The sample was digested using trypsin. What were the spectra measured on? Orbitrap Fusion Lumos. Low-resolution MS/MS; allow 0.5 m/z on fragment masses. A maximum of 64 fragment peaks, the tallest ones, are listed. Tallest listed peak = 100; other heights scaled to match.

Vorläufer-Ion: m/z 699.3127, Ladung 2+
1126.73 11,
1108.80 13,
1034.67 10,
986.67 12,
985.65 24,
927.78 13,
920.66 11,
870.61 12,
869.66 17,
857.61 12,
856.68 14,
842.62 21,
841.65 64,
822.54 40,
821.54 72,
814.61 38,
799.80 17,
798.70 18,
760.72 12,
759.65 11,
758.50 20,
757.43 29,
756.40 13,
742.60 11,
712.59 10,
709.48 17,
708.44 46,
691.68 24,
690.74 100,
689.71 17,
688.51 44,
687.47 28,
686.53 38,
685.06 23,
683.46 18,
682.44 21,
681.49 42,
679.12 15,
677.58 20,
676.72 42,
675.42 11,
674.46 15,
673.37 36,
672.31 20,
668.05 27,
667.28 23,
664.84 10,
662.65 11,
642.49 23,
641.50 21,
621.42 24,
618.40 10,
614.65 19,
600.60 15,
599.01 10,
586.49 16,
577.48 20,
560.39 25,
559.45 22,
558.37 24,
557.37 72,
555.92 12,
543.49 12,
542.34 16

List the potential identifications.
EAYNVLSSEDDR (confidence 99%)

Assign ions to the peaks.
560.39 b(5)-NH3, 577.48 b(5), 621.42 y(5), 690.74 precursor-H2O²⁺, 708.44 y(6), 709.48 y(6)+i, 821.54 y(7), 822.54 y(7)+i, 920.66 y(8), 1034.67 y(9)

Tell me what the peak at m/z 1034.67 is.
m/z 1034.67 is due to y(9), that is, the last 9 residues (NVLSSEDDR), charge 1+.